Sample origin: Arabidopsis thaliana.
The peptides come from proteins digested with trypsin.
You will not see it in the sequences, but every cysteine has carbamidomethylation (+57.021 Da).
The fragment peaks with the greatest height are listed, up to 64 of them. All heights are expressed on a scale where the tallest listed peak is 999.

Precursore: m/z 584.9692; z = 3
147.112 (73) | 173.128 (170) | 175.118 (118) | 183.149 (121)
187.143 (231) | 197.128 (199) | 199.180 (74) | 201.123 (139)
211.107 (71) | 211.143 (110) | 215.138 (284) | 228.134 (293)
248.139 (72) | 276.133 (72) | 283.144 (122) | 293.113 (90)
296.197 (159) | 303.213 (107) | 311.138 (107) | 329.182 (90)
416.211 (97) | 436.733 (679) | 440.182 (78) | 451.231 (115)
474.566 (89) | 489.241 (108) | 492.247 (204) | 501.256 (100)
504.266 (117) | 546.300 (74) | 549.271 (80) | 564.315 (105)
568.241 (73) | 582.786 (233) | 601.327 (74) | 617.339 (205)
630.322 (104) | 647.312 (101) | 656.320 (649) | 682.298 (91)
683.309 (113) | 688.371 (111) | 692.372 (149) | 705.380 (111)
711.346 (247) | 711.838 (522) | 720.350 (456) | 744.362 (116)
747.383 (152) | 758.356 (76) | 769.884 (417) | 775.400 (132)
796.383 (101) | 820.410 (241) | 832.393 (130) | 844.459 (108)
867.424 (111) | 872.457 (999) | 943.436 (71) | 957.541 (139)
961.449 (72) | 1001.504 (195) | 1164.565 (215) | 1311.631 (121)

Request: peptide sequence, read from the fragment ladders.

Since the precursor at m/z 584.9692 has charge 3+, its neutral mass is 1751.886 Da.

y ions, from the C-terminus, starting at water plus a proton (19.018):
y1 147.112: +128.094 = K
y2 303.213: +156.101 = R
y4 546.300: +243.087 = a gap consistent with D + Q, or E + N, or G + W
y5 617.339: +71.039 = A
y6 688.371: +71.032 = A
y7 775.400: +87.029 = S
y8 872.457: +97.057 = P
y9 1001.504: +129.047 = E
y10 1164.565: +163.061 = Y
y11 1311.631: +147.066 = F
End of the y ladder to MH+: 441.26 = an unassigned stretch

Together the steps give <441.26>FYEPSAA<243.087>RK, with each open stretch written as its mass.

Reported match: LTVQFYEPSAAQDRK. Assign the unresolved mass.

441.26 Da is LTVQ, whose residues add up to 441.259.
243.087 Da is QD, whose residues add up to 243.086.
Its calculated mass is 1751.884 Da, and the precursor gives 1751.886.

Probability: 0.99
Identified fragments:
147.11: y(1)
173.13: internal-TV-CO
187.14: a(2)
197.13: b(2)-H2O
201.12: internal-TV
215.14: b(2)
228.13: internal-VQ
248.14: internal-QF-CO
276.13: internal-QF
283.14: internal-FY-CO
293.11: internal-YE
296.20: b(3)-H2O
303.21: y(2)
311.14: internal-FY
329.18: internal-TVQ
436.73: y(8)²⁺
440.18: internal-FYE
492.25: y(9)-H2O²⁺
501.26: y(9)²⁺
546.30: y(4)
568.24: internal-QFYE
582.79: y(10)²⁺
617.34: y(5)
647.31: y(11)-H2O²⁺
656.32: y(11)²⁺
688.37: y(6)
711.35: y(12)-H2O²⁺
711.84: y(12)-NH3²⁺
720.35: y(12)²⁺
769.88: y(13)²⁺
775.40: y(7)
820.41: y(14)²⁺
872.46: y(8)
1001.50: y(9)
1164.57: y(10)
1311.63: y(11)